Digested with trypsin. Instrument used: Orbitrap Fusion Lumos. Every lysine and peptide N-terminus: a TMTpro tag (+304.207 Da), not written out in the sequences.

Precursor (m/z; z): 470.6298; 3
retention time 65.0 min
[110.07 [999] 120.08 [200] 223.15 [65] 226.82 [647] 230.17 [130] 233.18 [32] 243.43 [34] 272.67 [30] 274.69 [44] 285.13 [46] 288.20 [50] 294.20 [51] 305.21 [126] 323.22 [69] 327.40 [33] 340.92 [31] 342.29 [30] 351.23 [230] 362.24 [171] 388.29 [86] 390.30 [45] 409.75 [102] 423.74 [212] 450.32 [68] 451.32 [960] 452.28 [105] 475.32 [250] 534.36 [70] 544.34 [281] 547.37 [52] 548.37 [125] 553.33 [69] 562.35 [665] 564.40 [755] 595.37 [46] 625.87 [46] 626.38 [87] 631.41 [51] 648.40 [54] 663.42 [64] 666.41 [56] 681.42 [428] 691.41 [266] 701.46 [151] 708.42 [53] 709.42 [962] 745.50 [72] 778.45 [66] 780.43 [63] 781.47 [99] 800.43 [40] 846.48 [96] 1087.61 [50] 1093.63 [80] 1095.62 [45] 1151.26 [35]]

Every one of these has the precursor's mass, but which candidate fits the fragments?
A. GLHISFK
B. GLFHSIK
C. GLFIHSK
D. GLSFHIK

Option D, GLSFHIK. Matching b and y ions: 3 for A, 6 for B, 3 for C and 10 for D.

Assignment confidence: firm
Assignments:
y1	451.32
y2	564.40
y3	701.46
y3^2+	351.23
b1	362.24
b2	475.32
b3	562.35
b4	709.42
b5	846.48
b5^2+	423.74
b3-H2O	544.34
b4-H2O	691.41
a3	534.36
a4	681.42
int. FH	285.13
imm(H)	110.07
imm(F)	120.08
whole tag	305.21